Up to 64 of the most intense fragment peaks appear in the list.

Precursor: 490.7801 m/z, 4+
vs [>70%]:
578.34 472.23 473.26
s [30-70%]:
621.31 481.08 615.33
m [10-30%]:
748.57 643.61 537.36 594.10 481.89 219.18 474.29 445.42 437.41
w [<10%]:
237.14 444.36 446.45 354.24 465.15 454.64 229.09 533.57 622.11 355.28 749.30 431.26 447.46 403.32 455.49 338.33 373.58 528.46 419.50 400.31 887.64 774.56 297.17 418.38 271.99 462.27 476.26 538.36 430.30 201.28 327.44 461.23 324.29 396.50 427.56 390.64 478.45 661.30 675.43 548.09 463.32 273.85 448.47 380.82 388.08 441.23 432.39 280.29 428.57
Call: VEVHPLVLLSLVDHYAR 99%
Error: -1.5 ppm
Explained intensity: 41%
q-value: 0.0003
Protein: Proteasome regulatory non-ATPase subunit 8 (Tb10.61.2180, Q388E9)
Taxon: Trypanosoma brucei
Measured neutral mass: 1959.091 Da
Peak annotations: {"661.30": "y5", "437.41": "y7^2", "481.08": "y8^2", "537.36": "y9^2", "594.10": "y10^2", "643.61": "y11^2", "748.57": "y13^2", "578.34": "y15^3", "621.31": "y16^3", "229.09": "b2", "465.15": "b4", "675.43": "b6", "774.56": "b7", "887.64": "b8", "444.36": "b8^2"}

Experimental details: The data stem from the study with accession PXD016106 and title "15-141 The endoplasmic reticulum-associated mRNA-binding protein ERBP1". This one is from Trypanosoma brucei. Conditions of this sample: material: bloodstream-form cells, affinity-purified protein complexes; extract: tandem affinity purification eluate. Digestion protease: trypsin. Run on LTQ Orbitrap, fragmented with CID. Low-resolution MS/MS; allow 0.5 m/z on fragment masses.